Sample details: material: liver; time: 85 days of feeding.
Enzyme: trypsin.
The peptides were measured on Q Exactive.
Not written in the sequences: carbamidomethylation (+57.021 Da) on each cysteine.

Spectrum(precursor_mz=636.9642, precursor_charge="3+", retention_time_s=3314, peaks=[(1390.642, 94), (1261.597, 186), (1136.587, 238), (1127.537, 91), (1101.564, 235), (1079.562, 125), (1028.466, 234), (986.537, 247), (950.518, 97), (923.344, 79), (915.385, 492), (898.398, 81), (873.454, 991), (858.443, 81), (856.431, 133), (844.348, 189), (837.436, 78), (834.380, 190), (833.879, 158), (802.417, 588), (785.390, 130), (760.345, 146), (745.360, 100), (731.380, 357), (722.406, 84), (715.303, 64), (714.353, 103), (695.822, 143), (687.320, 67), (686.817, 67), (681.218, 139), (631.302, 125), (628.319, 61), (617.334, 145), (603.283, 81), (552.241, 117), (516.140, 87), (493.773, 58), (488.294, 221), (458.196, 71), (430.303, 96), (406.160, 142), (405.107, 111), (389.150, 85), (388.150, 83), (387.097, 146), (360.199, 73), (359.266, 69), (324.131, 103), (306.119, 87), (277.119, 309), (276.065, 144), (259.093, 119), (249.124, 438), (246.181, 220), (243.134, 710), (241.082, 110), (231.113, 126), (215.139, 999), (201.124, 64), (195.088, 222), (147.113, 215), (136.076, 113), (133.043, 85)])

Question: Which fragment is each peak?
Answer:
- y1, 147.113
- y4, 488.294
- y5, 617.334
- y6, 731.380
- y7, 802.417
- y8, 873.454
- y9, 986.537
- y9^2+, 493.773
- y10, 1101.564
- y11, 1261.597
- y11^2+, 631.302
- y12, 1390.642
- y12^2+, 695.822
- y13^2+, 760.345
- y14^2+, 833.879
- y15^2+, 898.398
- b2, 243.134
- b7, 923.344
- y6-NH3, 714.353
- y7-NH3, 785.390
- y8-NH3, 856.431
- y12-H2O^2+, 686.817
- a2, 215.139
- internal EE-H2O, 241.082
- internal EF-CO, 249.124
- internal EE, 259.093
- internal CD, 276.065
- internal EF, 277.119
- internal ECD-H2O, 387.097
- internal EFE-H2O, 388.150
- internal CDI, 389.150
- internal ECD, 405.107
- internal EFE, 406.160
- C(cam) immonium, 133.043
- y12-H2O^2+ isotope, 687.320
- y14^2+ isotope, 834.380

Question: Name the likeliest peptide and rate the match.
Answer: IEFEECDIAANEANRK [firm]
Probably co-isolated: HGEIDYEAIVK (2+), giving b2 195.088, y2 246.181, b3 324.131, y3 359.266, y4 430.303, b5 552.241, b6 715.303, y6 722.406, y7 837.436, b7 844.348, b8 915.385, y8 950.518, b9 1028.466, y9 1079.562, b10 1127.537, y10 1136.587